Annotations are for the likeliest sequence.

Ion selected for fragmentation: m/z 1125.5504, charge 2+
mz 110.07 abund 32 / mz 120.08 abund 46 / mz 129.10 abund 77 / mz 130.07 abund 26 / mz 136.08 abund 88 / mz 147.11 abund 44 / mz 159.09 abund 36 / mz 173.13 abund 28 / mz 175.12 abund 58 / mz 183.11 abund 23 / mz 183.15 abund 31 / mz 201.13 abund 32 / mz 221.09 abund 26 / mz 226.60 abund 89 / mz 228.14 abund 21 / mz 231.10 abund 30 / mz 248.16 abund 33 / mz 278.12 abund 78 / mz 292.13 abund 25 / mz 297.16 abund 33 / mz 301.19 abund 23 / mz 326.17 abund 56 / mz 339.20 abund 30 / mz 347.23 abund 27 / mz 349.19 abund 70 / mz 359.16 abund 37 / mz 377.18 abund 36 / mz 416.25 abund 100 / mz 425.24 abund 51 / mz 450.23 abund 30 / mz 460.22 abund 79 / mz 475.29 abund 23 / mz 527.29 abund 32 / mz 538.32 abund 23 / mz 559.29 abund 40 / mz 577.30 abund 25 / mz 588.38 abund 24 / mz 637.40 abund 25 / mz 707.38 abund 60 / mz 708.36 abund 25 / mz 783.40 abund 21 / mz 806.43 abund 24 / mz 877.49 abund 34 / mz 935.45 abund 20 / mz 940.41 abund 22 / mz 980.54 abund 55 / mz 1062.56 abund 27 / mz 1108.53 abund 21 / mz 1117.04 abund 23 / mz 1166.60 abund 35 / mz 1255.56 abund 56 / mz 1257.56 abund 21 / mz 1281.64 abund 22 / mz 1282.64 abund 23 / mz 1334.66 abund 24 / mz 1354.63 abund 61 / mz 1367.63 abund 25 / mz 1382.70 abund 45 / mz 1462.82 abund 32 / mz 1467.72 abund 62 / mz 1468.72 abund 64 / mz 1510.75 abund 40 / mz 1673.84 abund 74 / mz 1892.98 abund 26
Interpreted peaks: 136.08 is imm. Y; 460.22 is b5-H2O; 278.12 is b3; 129.10 is y1-H2O; 1673.84 is y14; 349.19 is a4; 980.54 is y9; 120.08 is imm. F; 1382.70 is y12; 147.11 is y1; 1510.75 is y13; 559.29 is b6-H2O; 159.09 is imm. W; 377.18 is b4; 1166.60 is y10; 248.16 is y2; 347.23 is y3; 221.09 is b2; 577.30 is b6; 588.38 is y5; 1282.64 is y11 M+1; 1117.04 is prec-NH3++; 475.29 is y4; 1281.64 is y11
Leading candidate: YGGVTVYQTDWSFSALQVTK
Match confidence: fairly confident, 90%
Share of listed intensity explained: 42%
Bond coverage: 14 of 19
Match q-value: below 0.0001
Observed mass: 2249.086 Da

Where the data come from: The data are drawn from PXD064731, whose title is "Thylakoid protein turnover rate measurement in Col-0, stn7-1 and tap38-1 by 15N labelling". Organism: Arabidopsis thaliana. Experimental condition: strain: Col-0; genotype: wild type; treatment: 15N metabolic labelling. Cleavage enzyme: trypsin. Mass spectrometer: Orbitrap Exploris 240. Fragmentation method: HCD.